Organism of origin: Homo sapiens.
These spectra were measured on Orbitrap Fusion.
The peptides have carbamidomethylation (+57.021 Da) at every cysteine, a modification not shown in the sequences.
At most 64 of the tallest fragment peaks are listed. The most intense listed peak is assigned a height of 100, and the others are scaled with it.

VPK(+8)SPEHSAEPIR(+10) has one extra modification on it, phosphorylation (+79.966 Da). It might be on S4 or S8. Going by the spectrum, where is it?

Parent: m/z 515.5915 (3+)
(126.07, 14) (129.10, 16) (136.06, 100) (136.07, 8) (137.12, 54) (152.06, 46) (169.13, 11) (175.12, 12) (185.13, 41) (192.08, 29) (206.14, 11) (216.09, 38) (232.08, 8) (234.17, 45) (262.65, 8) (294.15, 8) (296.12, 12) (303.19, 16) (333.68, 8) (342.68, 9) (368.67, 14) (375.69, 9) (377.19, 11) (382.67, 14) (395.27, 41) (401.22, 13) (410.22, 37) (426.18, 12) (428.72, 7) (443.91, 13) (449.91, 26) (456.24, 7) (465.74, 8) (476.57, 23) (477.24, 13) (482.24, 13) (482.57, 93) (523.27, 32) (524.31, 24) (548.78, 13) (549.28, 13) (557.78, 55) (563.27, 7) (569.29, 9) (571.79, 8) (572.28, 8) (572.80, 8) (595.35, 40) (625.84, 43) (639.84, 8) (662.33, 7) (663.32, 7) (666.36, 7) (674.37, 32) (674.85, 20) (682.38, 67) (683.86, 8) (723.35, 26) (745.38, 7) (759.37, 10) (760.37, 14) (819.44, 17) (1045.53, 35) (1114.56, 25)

S4 bears the modification, and the peptide is VPK(+8)S(ph)PEHSAEPIR(+10). ion(s): y(7) 2+ at 410.22, y(6) at 682.38 and y(9) at 1045.53 | fits: S4 | does not fit: S8.

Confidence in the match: confident
Annotated peaks: 169.13 = a(2); 185.13 = y(1); 234.17 = PK(+8) internal; 395.27 = y(3); 401.22 = y(7)-H2O 2+; 410.22 = y(7) 2+; 465.74 = y(8)-H2O 2+; 482.24 = b(4)-H2O; 482.57 = y(12) 3+; 523.27 = y(9) 2+; 524.31 = y(4); 557.78 = y(10)-H3PO4 2+; 595.35 = y(5); 625.84 = y(11)-H3PO4 2+; 674.37 = y(12)-H3PO4 2+; 682.38 = y(6); 723.35 = y(12) 2+; 819.44 = y(7); 1045.53 = y(9); 1114.56 = y(10)-H3PO4